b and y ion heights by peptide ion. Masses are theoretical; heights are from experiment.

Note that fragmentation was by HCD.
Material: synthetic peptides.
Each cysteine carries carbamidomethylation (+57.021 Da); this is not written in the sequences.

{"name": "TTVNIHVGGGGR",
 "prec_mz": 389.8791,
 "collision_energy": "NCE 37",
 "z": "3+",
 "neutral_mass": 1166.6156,
 "peakList": [[175.119, 139, "y1"], [203.103, 105, "b2"], [232.140, 10, "y2"], [289.162, 26, "y3"], [320.170, 290, "y7^2"], [346.183, 90, "y4"], [376.712, 25, "y8^2"], [403.205, 999, "y5"], [416.214, 15, "b4"], [433.733, 31, "y9^2"], [502.273, 834, "y6"], [639.332, 506, "y7"], [752.416, 87, "y8"], [866.459, 75, "y9"]]}

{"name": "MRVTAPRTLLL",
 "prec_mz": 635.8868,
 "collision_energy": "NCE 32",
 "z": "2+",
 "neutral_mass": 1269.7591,
 "peakList": [[132.102, 288, "y1"], [245.186, 206, "y2"], [288.149, 352, "b2"], [387.217, 77, "b3"], [406.732, 259, "b7^2"], [457.255, 184, "b8^2"], [559.302, 217, "b5"], [570.340, 618, "b10^2"], [712.472, 294, "y6"], [783.509, 223, "y7"], [884.556, 696, "y8"], [983.625, 999, "y9"]]}

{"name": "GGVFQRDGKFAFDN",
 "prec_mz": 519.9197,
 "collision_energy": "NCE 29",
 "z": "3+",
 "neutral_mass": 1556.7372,
 "peakList": [[115.050, 68, "b2"], [133.061, 526, "y1"], [214.119, 181, "b3"], [248.088, 145, "y2"], [361.187, 29, "b4"], [395.156, 44, "y3"], [466.193, 16, "y4"], [473.249, 21, "b9^2"], [546.783, 82, "b10^2"], [582.301, 133, "b11^2"], [599.286, 199, "y10^2"], [613.262, 15, "y5"], [645.347, 29, "b6"], [672.820, 999, "y11^2"], [713.349, 329, "b13^2"], [722.354, 106, "y12^2"], [760.374, 30, "b7"], [798.378, 19, "y7"], [817.395, 28, "b8"], [945.490, 45, "b9"], [1092.558, 14, "b10"]]}

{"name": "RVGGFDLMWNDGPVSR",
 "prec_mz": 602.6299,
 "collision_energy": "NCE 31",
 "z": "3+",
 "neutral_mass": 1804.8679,
 "peakList": [[175.119, 143, "y1"], [229.640, 52, "y4^2"], [258.150, 19, "y5^2"], [262.151, 129, "y2"], [313.198, 23, "b3"], [316.661, 19, "b6^2"], [361.219, 27, "y3"], [370.220, 21, "b4"], [373.203, 21, "b7^2"], [458.272, 184, "y4"], [465.725, 35, "y8^2"], [515.294, 855, "y5"], [517.288, 79, "b5"], [531.763, 83, "b9^2"], [588.785, 18, "b10^2"], [630.321, 430, "y6"], [632.315, 939, "b6"], [646.298, 24, "b11^2"], [744.363, 727, "y7"], [745.399, 999, "b7"], [876.440, 934, "b8"], [930.443, 471, "y8"], [1061.483, 76, "y9"], [1062.519, 93, "b9"], [1291.589, 16, "b11"]]}

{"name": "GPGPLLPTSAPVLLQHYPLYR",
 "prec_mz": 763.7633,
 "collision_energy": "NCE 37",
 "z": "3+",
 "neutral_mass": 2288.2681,
 "peakList": [[155.081, 573, "b2"], [175.119, 250, "y1"], [212.103, 188, "b3"], [309.156, 80, "b4"], [338.182, 86, "y2"], [356.195, 13, "y5^2"], [422.240, 440, "b5"], [424.724, 88, "y6^2"], [451.266, 49, "y3"], [488.754, 10, "y7^2"], [535.324, 314, "b6"], [545.296, 55, "y8^2"], [548.319, 999, "y4"], [601.838, 119, "y9^2"], [651.372, 28, "y10^2"], [699.898, 421, "y11^2"], [711.382, 557, "y5"], [735.417, 79, "y12^2"], [778.933, 89, "y13^2"], [820.456, 28, "b9"], [829.457, 70, "y14^2"], [848.441, 636, "y6"], [877.983, 261, "y15^2"], [891.493, 111, "b10"], [934.525, 29, "y16^2"], [976.500, 494, "y7"], [1087.615, 56, "b12"], [1089.584, 446, "y8"], [1200.699, 19, "b13"], [1202.668, 280, "y9"], [1301.736, 97, "y10"], [1398.789, 752, "y11"], [1469.826, 62, "y12"], [1556.858, 100, "y13"], [1657.906, 45, "y14"], [1754.959, 88, "y15"]]}

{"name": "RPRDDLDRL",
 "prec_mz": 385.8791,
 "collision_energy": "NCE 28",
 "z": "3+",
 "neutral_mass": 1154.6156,
 "peakList": [[132.102, 415, "y1"], [205.635, 111, "b3^2"], [254.161, 126, "b2"], [263.148, 512, "b4^2"], [288.203, 381, "y2"], [320.662, 999, "b5^2"], [377.204, 86, "b6^2"], [403.230, 556, "y3"], [434.717, 545, "b7^2"], [451.738, 27, "y7^2"], [500.265, 765, "y8^2"], [512.768, 22, "b8^2"], [516.314, 669, "y4"], [631.341, 282, "y5"], [746.368, 91, "y6"]]}

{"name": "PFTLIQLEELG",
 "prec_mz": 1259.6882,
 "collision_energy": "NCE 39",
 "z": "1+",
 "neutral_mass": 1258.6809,
 "peakList": [[189.123, 13, "y2"], [245.128, 562, "b2"], [346.176, 999, "b3"], [459.260, 325, "b4"], [560.293, 5, "y5"], [572.344, 72, "b5"], [700.403, 29, "b6"], [813.487, 5, "b7"]]}

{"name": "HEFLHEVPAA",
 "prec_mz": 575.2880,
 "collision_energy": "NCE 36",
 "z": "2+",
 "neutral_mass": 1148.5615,
 "peakList": [[161.092, 162, "y2"], [258.145, 999, "y3"], [267.109, 346, "b2"], [332.664, 654, "b5^2"], [357.213, 88, "y4"], [397.185, 783, "b6^2"], [414.177, 235, "b3"], [446.719, 270, "b7^2"], [527.261, 542, "b4"], [664.320, 317, "b5"], [793.363, 444, "b6"], [892.431, 200, "b7"]]}

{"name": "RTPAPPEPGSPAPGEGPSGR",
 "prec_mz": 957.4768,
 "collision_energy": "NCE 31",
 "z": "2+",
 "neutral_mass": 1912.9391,
 "peakList": [[175.119, 193, "y1"], [258.156, 167, "b2"], [416.225, 58, "y4"], [426.246, 332, "b4"], [473.247, 999, "y5"], [696.331, 84, "y15^2"], [744.857, 365, "y16^2"], [749.394, 729, "b7"], [756.363, 96, "y8"], [924.453, 92, "y10"], [990.500, 102, "b10"], [1011.485, 68, "y11"], [1158.590, 225, "b12"], [1165.560, 646, "y13"], [1391.655, 62, "y15"], [1441.707, 349, "b15"], [1488.708, 187, "y16"], [1498.729, 63, "b16"], [1656.798, 175, "y18"], [1739.835, 40, "b19"], [1757.845, 95, "y19"]]}

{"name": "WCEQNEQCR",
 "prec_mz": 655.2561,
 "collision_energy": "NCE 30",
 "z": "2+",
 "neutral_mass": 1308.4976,
 "peakList": [[175.119, 113, "y1"], [335.150, 157, "y2"], [347.117, 246, "b2"], [417.680, 17, "y6^2"], [463.208, 229, "y3"], [476.160, 70, "b3"], [562.216, 83, "y8^2"], [592.251, 205, "y4"], [604.218, 19, "b4"], [706.294, 425, "y5"], [834.352, 418, "y6"], [847.304, 9, "b6"], [963.395, 999, "y7"], [975.362, 17, "b7"], [1123.426, 531, "y8"]]}

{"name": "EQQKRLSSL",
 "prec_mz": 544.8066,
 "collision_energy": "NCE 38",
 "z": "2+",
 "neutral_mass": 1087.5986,
 "peakList": [[132.102, 260, "y1"], [219.134, 358, "y2"], [258.108, 175, "b2"], [306.166, 53, "y3"], [335.685, 34, "b5^2"], [386.167, 22, "b3"], [392.227, 46, "b6^2"], [416.256, 49, "y7^2"], [419.250, 7, "y4"], [435.743, 53, "b7^2"], [479.259, 379, "b8^2"], [480.285, 37, "y8^2"], [575.351, 531, "y5"], [670.363, 87, "b5"], [703.446, 669, "y6"], [783.447, 34, "b6"], [831.505, 999, "y7"], [870.479, 38, "b7"], [957.511, 61, "b8"], [959.563, 45, "y8"]]}

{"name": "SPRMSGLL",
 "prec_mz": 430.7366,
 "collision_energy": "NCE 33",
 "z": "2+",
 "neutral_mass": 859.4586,
 "peakList": [[132.102, 600, "y1"], [185.092, 17, "b2"], [236.620, 3, "b4^2"], [245.186, 46, "y2"], [308.647, 12, "b6^2"], [341.193, 55, "b3"], [365.189, 11, "b7^2"], [472.234, 29, "b4"], [559.266, 52, "b5"], [616.287, 999, "b6"], [676.381, 25, "y6"], [729.371, 554, "b7"], [773.434, 16, "y7"]]}

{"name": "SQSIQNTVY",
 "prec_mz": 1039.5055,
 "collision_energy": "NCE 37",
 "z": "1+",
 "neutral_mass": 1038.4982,
 "peakList": [[182.081, 23, "y1"], [216.098, 999, "b2"], [281.150, 15, "y2"], [303.130, 546, "b3"], [416.214, 49, "b4"], [544.273, 56, "b5"]]}

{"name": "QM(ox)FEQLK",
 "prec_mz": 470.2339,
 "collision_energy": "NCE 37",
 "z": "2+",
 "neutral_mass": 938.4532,
 "peakList": [[147.113, 999, "y1"], [260.197, 724, "y2"], [276.101, 101, "b2"], [332.687, 17, "y5^2"], [388.255, 312, "y3"], [423.170, 36, "b3"], [517.298, 490, "y4"], [552.212, 94, "b4"], [664.366, 983, "y5"], [680.271, 8, "b5"], [793.355, 8, "b6"], [811.402, 30, "y6"]]}